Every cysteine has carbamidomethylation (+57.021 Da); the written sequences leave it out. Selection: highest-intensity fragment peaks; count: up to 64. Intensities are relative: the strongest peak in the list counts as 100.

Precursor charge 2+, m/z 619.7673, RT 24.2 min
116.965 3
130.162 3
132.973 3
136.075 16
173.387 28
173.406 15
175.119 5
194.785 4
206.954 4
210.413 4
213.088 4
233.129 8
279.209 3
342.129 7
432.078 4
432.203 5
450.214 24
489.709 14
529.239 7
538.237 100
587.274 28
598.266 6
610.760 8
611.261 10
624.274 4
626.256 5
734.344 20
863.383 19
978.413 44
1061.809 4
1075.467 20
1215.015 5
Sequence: YPDEFHGMSR
Probability: 99%
Calculated mass: 1237.5186 Da; Error: +1.2 ppm; Intensity explained: 78%; Bonds covered: 7 of 9; Observed mass: 1237.520 Da; Order not fixed by the main ion series: G7-S9
Identified fragments: 136.075 (imm. Y); 175.119 (y1); 213.088 (internal PD); 233.129 (a2); 342.129 (internal PDE); 432.203 (y4-H2O); 450.214 (y4); 489.709 (y8++); 538.237 (y9++); 587.274 (y5); 610.760 (p-H2O++); 611.261 (p-NH3++); 626.256 (internal PDEFH); 734.344 (y6); 863.383 (y7); 978.413 (y8); 1075.467 (y9)

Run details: The sample under study is from Ferrimicrobium acidiphilum DSM 19497. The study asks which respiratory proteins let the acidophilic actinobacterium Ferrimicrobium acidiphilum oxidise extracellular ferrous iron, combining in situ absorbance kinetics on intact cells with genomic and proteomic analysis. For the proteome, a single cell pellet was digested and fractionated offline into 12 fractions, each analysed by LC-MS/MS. Proteolytic enzyme: trypsin. Instrument: Orbitrap Fusion, HCD.